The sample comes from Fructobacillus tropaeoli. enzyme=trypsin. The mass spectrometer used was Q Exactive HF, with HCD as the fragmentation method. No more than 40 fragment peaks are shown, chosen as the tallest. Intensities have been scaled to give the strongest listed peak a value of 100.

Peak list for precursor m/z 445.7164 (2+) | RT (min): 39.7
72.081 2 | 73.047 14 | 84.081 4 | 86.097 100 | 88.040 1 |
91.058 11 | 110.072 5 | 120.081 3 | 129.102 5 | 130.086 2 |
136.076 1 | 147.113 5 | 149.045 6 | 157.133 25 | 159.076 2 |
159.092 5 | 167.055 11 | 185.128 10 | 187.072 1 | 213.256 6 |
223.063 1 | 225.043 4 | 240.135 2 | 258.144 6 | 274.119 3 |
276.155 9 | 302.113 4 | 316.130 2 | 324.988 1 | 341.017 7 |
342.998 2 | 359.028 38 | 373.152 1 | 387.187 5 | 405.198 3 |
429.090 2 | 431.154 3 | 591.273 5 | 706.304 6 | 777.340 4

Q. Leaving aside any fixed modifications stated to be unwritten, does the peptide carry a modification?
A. No modifications to list.

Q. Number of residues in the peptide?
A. It contains 7 residues.

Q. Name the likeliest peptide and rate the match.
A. LADWEEK, 0.99

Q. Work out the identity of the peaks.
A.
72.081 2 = unassigned | 73.047 14 = unassigned | 84.081 4 = imm K-NH3 | 86.097 100 = imm L/I | 88.040 1 = imm D |
91.058 11 = unassigned | 110.072 5 = unassigned | 120.081 3 = unassigned | 129.102 5 = y1-H2O | 130.086 2 = y1-NH3 |
136.076 1 = unassigned | 147.113 5 = y1 | 149.045 6 = unassigned | 157.133 25 = a2 | 159.076 2 = internal AD-CO |
159.092 5 = imm W | 167.055 11 = unassigned | 185.128 10 = b2 | 187.072 1 = internal AD | 213.256 6 = unassigned |
223.063 1 = unassigned | 225.043 4 = unassigned | 240.135 2 = unassigned | 258.144 6 = y2-H2O | 274.119 3 = internal DW-CO |
276.155 9 = y2 | 302.113 4 = internal DW | 316.130 2 = internal WE | 324.988 1 = unassigned | 341.017 7 = unassigned |
342.998 2 = unassigned | 359.028 38 = unassigned | 373.152 1 = internal ADW | 387.187 5 = y3-H2O | 405.198 3 = y3 |
429.090 2 = unassigned | 431.154 3 = internal DWE | 591.273 5 = y4 | 706.304 6 = y5 | 777.340 4 = y6

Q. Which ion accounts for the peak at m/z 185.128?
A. m/z 185.128 corresponds to b2, i.e. the first 2 residues (LA), charge 1+.